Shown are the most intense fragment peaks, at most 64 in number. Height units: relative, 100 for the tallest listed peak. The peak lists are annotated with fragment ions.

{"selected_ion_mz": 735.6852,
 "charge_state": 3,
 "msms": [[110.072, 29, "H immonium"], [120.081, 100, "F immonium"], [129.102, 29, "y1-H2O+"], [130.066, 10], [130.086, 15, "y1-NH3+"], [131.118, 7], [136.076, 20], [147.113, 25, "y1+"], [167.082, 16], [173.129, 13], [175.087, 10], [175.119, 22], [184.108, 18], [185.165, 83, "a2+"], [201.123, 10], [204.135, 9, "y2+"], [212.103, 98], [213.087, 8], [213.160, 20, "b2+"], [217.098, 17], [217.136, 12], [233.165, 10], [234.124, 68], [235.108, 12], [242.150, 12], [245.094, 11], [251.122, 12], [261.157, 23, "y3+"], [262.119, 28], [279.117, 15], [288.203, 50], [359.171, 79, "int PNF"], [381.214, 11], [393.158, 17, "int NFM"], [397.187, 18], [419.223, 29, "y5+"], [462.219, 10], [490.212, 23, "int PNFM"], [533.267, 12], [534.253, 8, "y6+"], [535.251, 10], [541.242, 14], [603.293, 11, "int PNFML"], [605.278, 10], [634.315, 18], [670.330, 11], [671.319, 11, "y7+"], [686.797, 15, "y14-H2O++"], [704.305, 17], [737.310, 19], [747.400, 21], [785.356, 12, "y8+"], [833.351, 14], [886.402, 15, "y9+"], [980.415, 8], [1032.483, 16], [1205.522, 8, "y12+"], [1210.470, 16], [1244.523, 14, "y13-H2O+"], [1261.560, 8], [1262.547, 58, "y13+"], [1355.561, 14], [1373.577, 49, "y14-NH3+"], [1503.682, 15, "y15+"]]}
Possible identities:
  VIPNFMLQGGDFTNHN[Deamidated]GTGGK [70%]
  VIPNFMLQGGDFTN[Deamidated]HNGTGGK [30%]
The peaks do not settle the modification site.
Precursor neutral mass: 2204.034 Da

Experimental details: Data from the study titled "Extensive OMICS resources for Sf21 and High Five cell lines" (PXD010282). Species listed for the study: Spodoptera frugiperda and Trichoplusia ni. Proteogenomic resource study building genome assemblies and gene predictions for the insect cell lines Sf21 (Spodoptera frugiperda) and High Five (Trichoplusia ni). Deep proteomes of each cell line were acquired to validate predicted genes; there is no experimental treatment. Recorded for this sample: strain: Sf21; material: cells; extract: tryptic peptides, high pH reversed-phase prefractionated; method: MaxQuant Andromeda peak list, HCD FTMS. Proteolytic enzyme: trypsin. Multiply charged fragments may be listed at their singly charged m/z, since the data were charge-deconvoluted.